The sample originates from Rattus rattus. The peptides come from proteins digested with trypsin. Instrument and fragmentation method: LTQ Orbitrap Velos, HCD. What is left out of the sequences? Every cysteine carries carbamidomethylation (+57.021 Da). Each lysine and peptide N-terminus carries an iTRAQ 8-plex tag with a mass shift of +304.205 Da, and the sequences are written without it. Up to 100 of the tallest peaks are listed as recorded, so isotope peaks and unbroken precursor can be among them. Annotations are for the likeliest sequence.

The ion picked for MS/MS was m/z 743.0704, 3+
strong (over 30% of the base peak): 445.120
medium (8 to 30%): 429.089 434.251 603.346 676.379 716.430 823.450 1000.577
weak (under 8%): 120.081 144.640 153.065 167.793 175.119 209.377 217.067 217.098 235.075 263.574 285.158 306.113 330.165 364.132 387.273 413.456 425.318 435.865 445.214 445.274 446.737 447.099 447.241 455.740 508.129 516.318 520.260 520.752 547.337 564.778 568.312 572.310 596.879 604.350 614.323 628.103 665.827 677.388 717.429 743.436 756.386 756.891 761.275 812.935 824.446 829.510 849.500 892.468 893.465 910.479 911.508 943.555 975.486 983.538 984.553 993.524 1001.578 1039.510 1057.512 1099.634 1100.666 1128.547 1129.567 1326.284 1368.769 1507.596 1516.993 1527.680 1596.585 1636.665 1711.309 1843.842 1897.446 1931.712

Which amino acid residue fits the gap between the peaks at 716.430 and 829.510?
Observed difference: 113.080. Matching residue: leucine or isoleucine (L/I). Residue mass: 113.084.

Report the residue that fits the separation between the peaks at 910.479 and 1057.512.
Between the peaks lies a gap of 147.033, matching methionine (M) with oxidation, for which the residue mass is 147.035.

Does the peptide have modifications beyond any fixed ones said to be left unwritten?
Yes, it is modified: oxidation on M6.

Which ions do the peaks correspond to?
175.12 y1 | 387.27 y3 | 516.32 y4 | 603.35 y5 | 716.43 y6 | 829.51 y7 | 943.56 y8 | 1000.58 y9 | 1099.63 y10 | 434.25 b1 | 547.34 b2 | 676.38 b3 | 823.45 b4 | 910.48 b5 | 1057.51 b6 | 1128.55 b7 | 983.54 y9-NH3 | 892.47 b5-H2O | 993.52 b6-CH4SO | 1039.51 b6-H2O | 285.16 int(GNL) | 306.11 int(SM(+15.99)A) | 330.17 int(ISE) | 604.35 y5 iso1 | 677.39 b3 iso1 | 717.43 y6 iso1 | 824.45 b4 iso1 | 893.47 b5-H2O iso1 | 984.55 y9-NH3 iso1 | 1001.58 y9 iso1 | 1129.57 b7 iso1

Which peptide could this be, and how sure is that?
1. ELEFSM(+15.99)AVGNLISELVR [secure]

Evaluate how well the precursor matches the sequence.
By calculation the m/z is 743.0697, which means an error of +0.9 ppm.